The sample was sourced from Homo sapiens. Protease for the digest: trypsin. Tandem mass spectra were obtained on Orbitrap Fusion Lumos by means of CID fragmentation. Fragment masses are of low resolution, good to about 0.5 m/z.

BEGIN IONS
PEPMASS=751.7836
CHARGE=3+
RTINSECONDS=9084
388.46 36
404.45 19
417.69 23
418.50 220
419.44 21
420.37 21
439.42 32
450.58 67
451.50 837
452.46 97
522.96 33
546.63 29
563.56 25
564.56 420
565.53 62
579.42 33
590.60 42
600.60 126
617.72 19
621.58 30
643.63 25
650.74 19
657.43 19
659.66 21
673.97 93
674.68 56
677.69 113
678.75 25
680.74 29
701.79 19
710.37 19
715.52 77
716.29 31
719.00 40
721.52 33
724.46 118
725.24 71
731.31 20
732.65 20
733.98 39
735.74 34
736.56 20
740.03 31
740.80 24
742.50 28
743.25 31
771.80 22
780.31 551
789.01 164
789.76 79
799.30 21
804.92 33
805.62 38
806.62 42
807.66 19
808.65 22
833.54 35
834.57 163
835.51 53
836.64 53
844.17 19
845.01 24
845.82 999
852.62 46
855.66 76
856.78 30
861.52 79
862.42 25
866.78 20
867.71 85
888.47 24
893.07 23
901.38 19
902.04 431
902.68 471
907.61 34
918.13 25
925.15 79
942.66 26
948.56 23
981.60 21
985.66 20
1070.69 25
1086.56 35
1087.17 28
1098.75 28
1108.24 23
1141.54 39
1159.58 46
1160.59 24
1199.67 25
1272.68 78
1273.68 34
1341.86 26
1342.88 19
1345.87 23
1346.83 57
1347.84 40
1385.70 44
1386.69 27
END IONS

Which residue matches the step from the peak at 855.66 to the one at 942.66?
Observed difference: 87.00. Matching residue: serine (S). Residue mass: 87.03.

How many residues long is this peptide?
The peptide is 14 residues long.

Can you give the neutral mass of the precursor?
2252.329 Da, from (m/z − 1.00728) × 3.

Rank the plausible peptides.
* [+304.2071]-IPQVLSQEFTELLK[+304.2071] 0.99

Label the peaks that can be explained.
451.50 y1 | 564.56 y2 | 677.69 y3 | 418.50 b1 | 643.63 b3 | 855.66 b5 | 942.66 b6 | 600.60 b8^2 | 1346.83 b9 | 673.97 b9^2 | 724.46 b10^2 | 789.01 b11^2 | 845.82 b12^2 | 902.04 b13^2 | 659.66 y3-H2O | 780.31 b11-H2O^2 | 419.44 b1 M+1 | 452.46 y1 M+1 | 565.53 y2 M+1 | 678.75 y3 M+1 | 856.78 b5 M+1 | 1347.84 b9 M+1

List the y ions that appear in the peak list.
y1, y2 and y3.

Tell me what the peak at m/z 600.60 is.
m/z 600.60, ion b8^2, the first 8 residues (IPQVLSQE), charge 2+.

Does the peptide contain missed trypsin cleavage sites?
Count: 0.